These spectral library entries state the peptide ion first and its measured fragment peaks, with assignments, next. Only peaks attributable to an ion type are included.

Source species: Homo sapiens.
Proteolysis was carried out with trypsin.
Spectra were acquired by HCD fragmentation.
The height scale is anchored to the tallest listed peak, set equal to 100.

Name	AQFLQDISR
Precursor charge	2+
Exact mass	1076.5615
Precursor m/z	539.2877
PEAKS
120.0809 [7] = immonium F
158.0931 [3] = y1-NH3
175.1180 [3] = y1
183.0765 [30] = b2-NH3
200.1030 [43] = b2
347.1699 [7] = b3
375.2333 [17] = y3
490.2642 [8] = y4
600.3080 [4] = y5-H2O
618.3226 [30] = y5
731.4021 [39] = y6
878.4718 [100] = y7
P(correct): 99%